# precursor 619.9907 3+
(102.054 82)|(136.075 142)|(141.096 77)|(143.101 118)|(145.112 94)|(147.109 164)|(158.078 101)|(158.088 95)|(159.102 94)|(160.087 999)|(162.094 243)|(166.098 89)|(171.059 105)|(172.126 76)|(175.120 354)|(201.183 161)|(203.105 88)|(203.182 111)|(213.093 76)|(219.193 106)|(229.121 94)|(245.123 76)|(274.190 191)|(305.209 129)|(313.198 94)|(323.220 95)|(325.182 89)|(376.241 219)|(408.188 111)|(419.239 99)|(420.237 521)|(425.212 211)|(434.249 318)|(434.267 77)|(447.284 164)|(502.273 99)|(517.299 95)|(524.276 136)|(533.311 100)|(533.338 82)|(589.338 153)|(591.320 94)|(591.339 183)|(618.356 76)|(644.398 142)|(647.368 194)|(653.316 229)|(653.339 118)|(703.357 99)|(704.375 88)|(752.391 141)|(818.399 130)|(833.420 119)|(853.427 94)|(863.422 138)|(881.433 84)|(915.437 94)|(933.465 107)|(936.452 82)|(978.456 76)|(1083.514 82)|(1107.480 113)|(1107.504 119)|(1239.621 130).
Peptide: [iTRAQ8plex]-EPIMPAPGQEETVR
P(correct): 90%
Chemical formula: C73[13C]7H132N21[15N]O26S | Calculated mass: 1856.9609 Da | Bonds covered: 6 of 13 | Source protein: Lipoma-preferred partner homolog (Lpp, Q8BFW7) | Protein positions: 542-555 | Precursor neutral mass: 1856.950 Da
Peak identities:
(102.054 82) (immonium E)|(136.075 142) (?)|(141.096 77) (?)|(143.101 118) (?)|(145.112 94) (?)|(147.109 164) (?)|(158.078 101) (?)|(158.088 95) (?)|(159.102 94) (?)|(160.087 999) (?)|(162.094 243) (?)|(166.098 89) (?)|(171.059 105) (?)|(172.126 76) (?)|(175.120 354) (y1)|(201.183 161) (?)|(203.105 88) (?)|(203.182 111) (?)|(213.093 76) (?)|(219.193 106) (?)|(229.121 94) (?)|(245.123 76) (?)|(274.190 191) (y2)|(305.209 129) (?)|(313.198 94) (?)|(323.220 95) (?)|(325.182 89) (?)|(376.241 219) (?)|(408.188 111) (?)|(419.239 99) (?)|(420.237 521) (?)|(425.212 211) (?)|(434.249 318) (b1)|(434.267 77) (?)|(447.284 164) (?)|(502.273 99) (?)|(517.299 95) (?)|(524.276 136) (?)|(533.311 100) (?)|(533.338 82) (?)|(589.338 153) (?)|(591.320 94) (?)|(591.339 183) (?)|(618.356 76) (?)|(644.398 142) (b3)|(647.368 194) (?)|(653.316 229) (?)|(653.339 118) (?)|(703.357 99) (?)|(704.375 88) (?)|(752.391 141) (?)|(818.399 130) (y7)|(833.420 119) (?)|(853.427 94) (?)|(863.422 138) (?)|(881.433 84) (?)|(915.437 94) (y8)|(933.465 107) (?)|(936.452 82) (?)|(978.456 76) (?)|(1083.514 82) (?)|(1107.480 113) (?)|(1107.504 119) (?)|(1239.621 130) (?).

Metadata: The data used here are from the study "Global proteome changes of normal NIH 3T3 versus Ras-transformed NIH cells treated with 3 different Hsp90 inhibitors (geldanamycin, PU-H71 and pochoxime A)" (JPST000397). Taxonomy: Mus musculus. Experimental condition: material: cultured fibroblast cells; time: 24 h treatment; medium: DMEM with 10% fetal bovine serum; mixed in run: normal NIH-3T3 and Ras-transformed NIH-3T3 cells treated with vehicle (DMSO), geldanamycin, PU-H71 or pochoxime A. Proteins were digested with trypsin. Tandem mass spectra were obtained on TripleTOF 5600.